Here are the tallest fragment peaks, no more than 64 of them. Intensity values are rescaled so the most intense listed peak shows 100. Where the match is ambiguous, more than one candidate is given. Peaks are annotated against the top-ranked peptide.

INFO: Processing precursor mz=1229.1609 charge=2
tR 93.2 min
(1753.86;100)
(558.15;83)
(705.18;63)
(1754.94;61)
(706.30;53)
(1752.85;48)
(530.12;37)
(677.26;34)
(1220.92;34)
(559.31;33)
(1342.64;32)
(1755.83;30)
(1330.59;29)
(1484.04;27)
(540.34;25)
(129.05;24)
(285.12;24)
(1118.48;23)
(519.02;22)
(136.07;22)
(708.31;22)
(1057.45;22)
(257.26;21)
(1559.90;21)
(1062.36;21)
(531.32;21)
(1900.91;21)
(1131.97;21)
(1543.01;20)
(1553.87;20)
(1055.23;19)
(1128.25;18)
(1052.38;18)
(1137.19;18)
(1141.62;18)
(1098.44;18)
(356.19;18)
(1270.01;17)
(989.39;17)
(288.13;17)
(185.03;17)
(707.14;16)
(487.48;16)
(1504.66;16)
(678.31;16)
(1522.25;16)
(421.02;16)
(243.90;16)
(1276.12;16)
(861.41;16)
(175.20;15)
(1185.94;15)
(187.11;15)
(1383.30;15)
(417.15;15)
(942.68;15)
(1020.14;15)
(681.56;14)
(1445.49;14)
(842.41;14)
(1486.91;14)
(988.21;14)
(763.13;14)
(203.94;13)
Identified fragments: y1 +R 175.20, y2 +I 288.13, y3 +E 417.15, y9 989.39, y16 1752.85, y21 2+ 1185.94, b2 +SV 187.11, b4 +YA 421.02, b5 +H 558.15, b6 +F 705.18, b10 1128.25, y8-H2O 842.41, b5-H2O 540.34, a5 530.12, a6 677.26, prec-NH3 2+ 1220.92, Y immonium 136.07, b5 isotope 559.31
Candidate: SVYAHFPINVVIQESGSLVEIR, 0.99
Modified residues: none; Precursor error: +0.4 ppm; Intensity explained: 34%; Cleavages seen: 10 of 21; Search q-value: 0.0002; Observed mass: 2456.307 Da; Order taken from the database: Y3-A4, P7-V10, V11-Q13, E14-V19

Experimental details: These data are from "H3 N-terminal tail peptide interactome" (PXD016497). The analysed material came from Xenopus laevis. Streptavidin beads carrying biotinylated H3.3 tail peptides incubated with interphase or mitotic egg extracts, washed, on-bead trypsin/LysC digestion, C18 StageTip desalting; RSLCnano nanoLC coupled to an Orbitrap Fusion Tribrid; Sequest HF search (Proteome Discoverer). Conditions of this sample: material: egg extract; extract: biotinylated H3.3 N-terminal tail peptide pull-down, streptavidin beads. Protease used: trypsin. The method of fragmentation was HCD. Fragment m/z values are accurate only to about 0.5.